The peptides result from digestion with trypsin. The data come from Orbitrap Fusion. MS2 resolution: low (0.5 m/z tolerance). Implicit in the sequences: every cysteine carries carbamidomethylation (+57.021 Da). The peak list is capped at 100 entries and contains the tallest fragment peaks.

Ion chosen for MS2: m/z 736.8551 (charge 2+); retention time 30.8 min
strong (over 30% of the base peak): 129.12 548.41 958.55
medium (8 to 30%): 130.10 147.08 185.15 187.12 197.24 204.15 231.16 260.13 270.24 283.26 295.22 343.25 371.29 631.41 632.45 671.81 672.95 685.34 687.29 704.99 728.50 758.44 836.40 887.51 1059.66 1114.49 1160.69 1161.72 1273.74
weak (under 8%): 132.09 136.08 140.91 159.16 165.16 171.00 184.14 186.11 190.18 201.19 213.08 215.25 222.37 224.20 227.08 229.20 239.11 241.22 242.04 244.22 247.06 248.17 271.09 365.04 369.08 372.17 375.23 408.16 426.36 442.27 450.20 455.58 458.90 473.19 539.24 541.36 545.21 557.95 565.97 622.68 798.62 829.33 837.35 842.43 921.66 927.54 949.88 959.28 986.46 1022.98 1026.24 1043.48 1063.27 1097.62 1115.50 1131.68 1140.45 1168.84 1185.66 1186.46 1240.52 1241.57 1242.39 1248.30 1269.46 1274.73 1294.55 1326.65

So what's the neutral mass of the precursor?
Neutral mass = 2 × (m/z − 1.00728) = 1471.696 Da.

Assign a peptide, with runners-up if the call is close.
TWANRPWNNEGK, probability 99%

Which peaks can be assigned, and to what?
y1-H2O at 129.12, y1 at 147.08, imm W at 159.16, y2-NH3 at 187.12, y2 at 204.15, a2 at 260.13, b2-H2O at 270.24, b4 at 473.19, y9 at 1114.49, y9 isotope at 1115.50, b9 at 1140.45, y10 at 1185.66, b10 at 1269.46, b11 at 1326.65

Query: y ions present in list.
y1, y2, y9 and y10.

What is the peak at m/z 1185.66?
m/z 1185.66 is y10: the last 10 residues (ANRPWNNEGK), charge 1+.